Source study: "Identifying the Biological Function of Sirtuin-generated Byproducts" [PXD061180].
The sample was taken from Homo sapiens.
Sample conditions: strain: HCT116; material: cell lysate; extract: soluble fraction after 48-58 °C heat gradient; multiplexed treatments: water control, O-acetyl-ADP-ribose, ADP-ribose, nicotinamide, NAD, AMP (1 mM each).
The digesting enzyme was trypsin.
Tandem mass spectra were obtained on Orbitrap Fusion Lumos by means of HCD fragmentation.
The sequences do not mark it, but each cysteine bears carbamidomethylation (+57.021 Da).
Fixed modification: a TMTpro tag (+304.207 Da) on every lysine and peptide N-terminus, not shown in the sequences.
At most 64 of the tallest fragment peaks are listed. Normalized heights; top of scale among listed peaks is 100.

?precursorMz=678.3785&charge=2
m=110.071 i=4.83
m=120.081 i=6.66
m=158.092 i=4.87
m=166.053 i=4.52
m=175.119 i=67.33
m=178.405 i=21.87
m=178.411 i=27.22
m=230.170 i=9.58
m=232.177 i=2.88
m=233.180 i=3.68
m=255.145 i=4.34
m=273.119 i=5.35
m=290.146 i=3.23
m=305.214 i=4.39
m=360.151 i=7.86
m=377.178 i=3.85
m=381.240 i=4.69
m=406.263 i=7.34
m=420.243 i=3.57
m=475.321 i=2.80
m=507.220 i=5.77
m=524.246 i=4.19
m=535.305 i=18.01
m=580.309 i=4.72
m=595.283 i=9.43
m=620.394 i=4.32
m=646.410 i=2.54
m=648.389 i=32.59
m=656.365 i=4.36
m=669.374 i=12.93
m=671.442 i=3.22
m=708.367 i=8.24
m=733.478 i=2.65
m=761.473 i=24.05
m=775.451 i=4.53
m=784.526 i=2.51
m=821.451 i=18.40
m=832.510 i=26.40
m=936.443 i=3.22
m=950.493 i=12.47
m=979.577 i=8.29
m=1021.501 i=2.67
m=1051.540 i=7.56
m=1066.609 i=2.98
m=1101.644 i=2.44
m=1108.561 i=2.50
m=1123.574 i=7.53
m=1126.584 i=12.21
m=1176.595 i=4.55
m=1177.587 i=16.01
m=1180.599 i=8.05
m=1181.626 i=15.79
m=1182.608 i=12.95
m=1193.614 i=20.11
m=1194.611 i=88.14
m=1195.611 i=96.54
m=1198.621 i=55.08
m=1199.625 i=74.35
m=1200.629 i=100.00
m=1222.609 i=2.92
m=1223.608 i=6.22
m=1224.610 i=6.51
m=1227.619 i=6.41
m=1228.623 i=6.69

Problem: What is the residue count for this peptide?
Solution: Length: 9 residues.

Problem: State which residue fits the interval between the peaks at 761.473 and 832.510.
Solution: The difference is 71.037, which corresponds to alanine (A), residue mass 71.037.

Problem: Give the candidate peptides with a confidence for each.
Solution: TEIIAFSDR (confidence 0.99)

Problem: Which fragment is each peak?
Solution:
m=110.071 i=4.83 ?
m=120.081 i=6.66 imm F
m=158.092 i=4.87 y1-NH3
m=166.053 i=4.52 ?
m=175.119 i=67.33 y1
m=178.405 i=21.87 ?
m=178.411 i=27.22 ?
m=230.170 i=9.58 ?
m=232.177 i=2.88 ?
m=233.180 i=3.68 ?
m=255.145 i=4.34 ?
m=273.119 i=5.35 y2-NH3
m=290.146 i=3.23 y2
m=305.214 i=4.39 whole tag
m=360.151 i=7.86 y3-NH3
m=377.178 i=3.85 y3
m=381.240 i=4.69 ?
m=406.263 i=7.34 b1
m=420.243 i=3.57 ?
m=475.321 i=2.80 ?
m=507.220 i=5.77 y4-NH3
m=524.246 i=4.19 y4
m=535.305 i=18.01 b2
m=580.309 i=4.72 ?
m=595.283 i=9.43 y5
m=620.394 i=4.32 a3
m=646.410 i=2.54 ?
m=648.389 i=32.59 b3
m=656.365 i=4.36 ?
m=669.374 i=12.93 p-H2O++
m=671.442 i=3.22 ?
m=708.367 i=8.24 y6
m=733.478 i=2.65 a4
m=761.473 i=24.05 b4
m=775.451 i=4.53 ?
m=784.526 i=2.51 ?
m=821.451 i=18.40 y7
m=832.510 i=26.40 b5
m=936.443 i=3.22 ?
m=950.493 i=12.47 y8
m=979.577 i=8.29 b6
m=1021.501 i=2.67 ?
m=1051.540 i=7.56 ?
m=1066.609 i=2.98 b7
m=1101.644 i=2.44 ?
m=1108.561 i=2.50 ?
m=1123.574 i=7.53 ?
m=1126.584 i=12.21 ?
m=1176.595 i=4.55 ?
m=1177.587 i=16.01 ?
m=1180.599 i=8.05 ?
m=1181.626 i=15.79 ?
m=1182.608 i=12.95 ?
m=1193.614 i=20.11 ?
m=1194.611 i=88.14 ?
m=1195.611 i=96.54 ?
m=1198.621 i=55.08 ?
m=1199.625 i=74.35 ?
m=1200.629 i=100.00 ?
m=1222.609 i=2.92 ?
m=1223.608 i=6.22 ?
m=1224.610 i=6.51 ?
m=1227.619 i=6.41 ?
m=1228.623 i=6.69 ?